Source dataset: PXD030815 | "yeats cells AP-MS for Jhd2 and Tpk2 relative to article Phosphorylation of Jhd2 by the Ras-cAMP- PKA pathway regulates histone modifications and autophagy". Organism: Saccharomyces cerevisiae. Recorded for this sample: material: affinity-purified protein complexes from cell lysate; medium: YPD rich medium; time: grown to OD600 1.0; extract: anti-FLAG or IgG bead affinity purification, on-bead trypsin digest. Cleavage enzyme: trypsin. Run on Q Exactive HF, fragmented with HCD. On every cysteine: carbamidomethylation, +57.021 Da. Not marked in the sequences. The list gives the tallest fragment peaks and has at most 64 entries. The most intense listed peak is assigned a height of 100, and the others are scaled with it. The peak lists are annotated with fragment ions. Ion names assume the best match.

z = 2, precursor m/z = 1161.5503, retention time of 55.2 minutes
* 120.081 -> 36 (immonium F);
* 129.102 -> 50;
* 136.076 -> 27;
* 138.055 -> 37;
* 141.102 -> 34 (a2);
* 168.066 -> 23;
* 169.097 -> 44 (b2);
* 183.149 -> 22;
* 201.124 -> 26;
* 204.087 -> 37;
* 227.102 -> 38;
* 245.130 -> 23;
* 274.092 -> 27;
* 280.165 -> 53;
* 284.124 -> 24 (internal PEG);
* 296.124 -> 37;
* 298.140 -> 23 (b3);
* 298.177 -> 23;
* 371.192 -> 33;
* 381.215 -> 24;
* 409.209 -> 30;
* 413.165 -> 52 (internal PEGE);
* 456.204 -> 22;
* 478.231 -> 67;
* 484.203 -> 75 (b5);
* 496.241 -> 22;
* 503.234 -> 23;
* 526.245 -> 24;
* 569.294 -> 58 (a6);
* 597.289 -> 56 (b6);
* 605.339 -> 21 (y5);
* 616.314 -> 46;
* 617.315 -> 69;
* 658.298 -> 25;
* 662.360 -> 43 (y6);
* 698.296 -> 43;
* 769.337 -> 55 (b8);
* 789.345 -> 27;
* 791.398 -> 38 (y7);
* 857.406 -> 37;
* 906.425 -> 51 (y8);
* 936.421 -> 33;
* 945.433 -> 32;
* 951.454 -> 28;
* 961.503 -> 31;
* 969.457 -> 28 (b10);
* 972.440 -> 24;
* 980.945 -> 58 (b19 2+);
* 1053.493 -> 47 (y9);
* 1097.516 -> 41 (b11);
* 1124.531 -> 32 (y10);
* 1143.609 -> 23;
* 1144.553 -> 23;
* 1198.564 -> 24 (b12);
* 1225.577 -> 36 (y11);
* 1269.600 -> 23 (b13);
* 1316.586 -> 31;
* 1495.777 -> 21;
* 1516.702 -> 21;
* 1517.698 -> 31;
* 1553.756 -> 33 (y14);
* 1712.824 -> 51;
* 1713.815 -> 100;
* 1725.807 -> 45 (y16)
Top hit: APEGELGDSLQTAFDEGKDLMV
Confidence in the match: 90%
Alternatives: none in contention
Elemental formula: C99H156N24O38S
Calculated mass: 2321.0733 Da
Error: +5.5 ppm
Backbone bonds with an ion: 14 of 21
Taxon: Saccharomyces cerevisiae
Neutral mass: 2321.086 Da
Termini: one end was not made by the enzyme